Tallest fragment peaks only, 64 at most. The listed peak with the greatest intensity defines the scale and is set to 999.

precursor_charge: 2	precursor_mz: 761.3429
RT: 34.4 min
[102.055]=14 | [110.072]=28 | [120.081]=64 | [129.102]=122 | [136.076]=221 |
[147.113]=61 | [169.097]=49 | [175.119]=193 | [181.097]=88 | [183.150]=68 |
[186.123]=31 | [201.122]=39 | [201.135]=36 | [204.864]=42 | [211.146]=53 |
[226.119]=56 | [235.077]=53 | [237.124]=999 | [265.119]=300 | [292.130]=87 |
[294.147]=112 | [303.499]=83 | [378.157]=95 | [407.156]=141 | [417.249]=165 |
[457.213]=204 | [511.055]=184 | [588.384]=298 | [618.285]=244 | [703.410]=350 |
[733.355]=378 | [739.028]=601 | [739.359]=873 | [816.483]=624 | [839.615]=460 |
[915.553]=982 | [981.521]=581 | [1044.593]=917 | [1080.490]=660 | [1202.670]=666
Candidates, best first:
1) TYLDTDLENYM[+15.9949]K (prob. 0.90)
Theoretical neutral mass: 1520.6705 Da; Precursor error: +0.5 ppm; Matched intensity: 24%; Protein: Chromatin target of PRMT1 protein C-terminal domain-containing protein (CHLRE_13g577900v5, A8HTG7); Location: 126-137; Species: Chlamydomonas reinhardtii; Stretches of unproven order: T1-Y2, L3-N9
What each peak is:
[102.055]=14 imm. E | [110.072]=28 ? | [120.081]=64 ? | [129.102]=122 y1-H2O | [136.076]=221 imm. Y |
[147.113]=61 y1 | [169.097]=49 ? | [175.119]=193 ? | [181.097]=88 ? | [183.150]=68 ? |
[186.123]=31 ? | [201.122]=39 ? | [201.135]=36 ? | [204.864]=42 ? | [211.146]=53 ? |
[226.119]=56 ? | [235.077]=53 ? | [237.124]=999 a2 | [265.119]=300 b2 | [292.130]=87 ? |
[294.147]=112 y2 | [303.499]=83 ? | [378.157]=95 ? | [407.156]=141 ? | [417.249]=165 ? |
[457.213]=204 y3 | [511.055]=184 ? | [588.384]=298 ? | [618.285]=244 ? | [703.410]=350 ? |
[733.355]=378 ? | [739.028]=601 ? | [739.359]=873 ? | [816.483]=624 ? | [839.615]=460 ? |
[915.553]=982 ? | [981.521]=581 ? | [1044.593]=917 ? | [1080.490]=660 y9-CH4SO | [1202.670]=666 ?

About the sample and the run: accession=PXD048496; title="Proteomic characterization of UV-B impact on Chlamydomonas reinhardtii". The sample was obtained from Chlamydomonas reinhardtii. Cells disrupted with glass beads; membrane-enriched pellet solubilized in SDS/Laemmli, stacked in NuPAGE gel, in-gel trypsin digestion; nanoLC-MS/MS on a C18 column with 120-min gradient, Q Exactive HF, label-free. Sample details: material: cells, membrane-enriched pellet; treatment: control (UV-B blocked); time: 16 h; medium: High Salt Medium. Protease: trypsin. Mass spectrometer used: Q Exactive HF.